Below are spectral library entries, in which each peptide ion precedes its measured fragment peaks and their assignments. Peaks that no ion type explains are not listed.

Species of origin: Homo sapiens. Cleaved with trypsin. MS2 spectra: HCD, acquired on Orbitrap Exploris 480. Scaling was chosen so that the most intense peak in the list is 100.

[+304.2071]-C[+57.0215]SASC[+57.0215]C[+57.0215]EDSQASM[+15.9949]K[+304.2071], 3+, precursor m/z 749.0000
203.066 11 int. DS
216.098 18 int. SQ
248.070 7 int. SC[+57.0215]
262.086 10 int. C[+57.0215]E-CO
267.682 12 y2-CH4SO²⁺
290.081 23 int. C[+57.0215]E
299.681 6 y2²⁺
305.214 31 cleaved tag
311.198 13 y3-CH4SO²⁺
321.068 11 int. C[+57.0215]C[+57.0215]
343.197 9 y3²⁺
387.097 9 int. C[+57.0215]ED-H2O
405.108 30 int. C[+57.0215]ED
450.111 7 int. C[+57.0215]C[+57.0215]E
451.320 85 y1
465.245 38 b1
534.267 11 b2-H2O
534.357 33 y2-CH4SO
552.277 41 b2
565.138 13 int. C[+57.0215]C[+57.0215]ED
595.319 24 a3
598.355 28 y2
605.304 9 b3-H2O
621.389 78 y3-CH4SO
623.314 100 b3
682.352 13 a4
685.387 54 y3
692.337 26 b4-H2O
692.426 46 y4-CH4SO
710.346 85 b4
756.424 28 y4
842.382 25 a5
852.366 18 b5-H2O
870.376 59 b5
1002.411 12 a6
1030.407 19 b6
1159.449 16 b7
1274.479 16 b8
Probability correct: 99%

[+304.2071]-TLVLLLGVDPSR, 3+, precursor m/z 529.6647
112.087 3 imm. R-NH3
158.092 6 y1-NH3
171.113 4 int. LG
175.119 36 y1
185.092 2 int. PS
199.180 10 int. LL-CO
213.087 2 int. DP
227.176 3 int. LL
262.151 2 y2
305.215 4 cleaved tag
341.193 6 y3-H2O
342.177 14 y3-NH3
359.203 100 y3
378.268 2 a1
406.262 15 b1
457.205 2 y4-NH3
474.229 7 y4
491.352 3 a2
501.335 4 b2-H2O
519.346 46 b2
573.300 3 y5
590.420 9 a3
618.414 87 b3
630.320 43 y6
703.502 2 a4
731.498 62 b4
743.404 19 y7
844.582 10 b5
856.488 6 y8
Probability correct: 99%

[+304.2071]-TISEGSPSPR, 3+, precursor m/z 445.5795
112.087 14 imm. R-NH3
158.092 22 y1-NH3
175.119 100 y1
228.632 11 y4²⁺
255.145 40 y2-NH3
272.172 31 y2
305.214 18 cleaved tag
359.204 11 y3
406.262 50 b1
456.256 38 y4
519.346 23 b2
588.367 17 b3-H2O
600.310 21 y6
606.378 11 b3
717.403 18 b4-H2O
Probability correct: 99%

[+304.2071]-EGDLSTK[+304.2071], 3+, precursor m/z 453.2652
161.092 4 int. ST-CO
171.076 3 int. ST-H2O
173.055 3 int. GD
183.113 2 int. LS-H2O
189.087 2 int. ST
201.123 3 int. LS
267.682 1 y2-H2O²⁺
276.687 3 y2²⁺
305.214 11 cleaved tag
311.198 1 y3-H2O²⁺
406.262 2 a1
434.257 14 b1
451.319 42 y1
473.268 2 b2-H2O
491.278 15 b2
552.367 20 y2
588.296 2 b3-H2O
606.305 100 b3
639.399 9 y3
691.394 3 a4
719.389 8 b4
788.410 4 b5-H2O
806.422 1 b5
Probability correct: 99%

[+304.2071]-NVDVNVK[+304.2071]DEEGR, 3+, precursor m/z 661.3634
112.087 15 imm. R-NH3
158.092 17 y1-NH3
175.119 48 y1
214.119 7 int. VN
215.114 13 y2-NH3
232.140 78 y2
305.214 30 cleaved tag
361.183 28 y3
391.262 7 a1
419.257 43 b1
472.216 9 y4-H2O
490.225 100 y4
518.326 20 b2
548.337 7 int. K[+304.2071]D
588.226 7 y5-NH3
605.252 23 y5
633.353 73 b3
675.371 35 y9²⁺
732.422 16 b4
846.463 21 b5
945.532 10 b6
1037.555 12 y6
1250.671 15 y8
1349.729 10 y9
1464.762 14 y10
Probability correct: 99%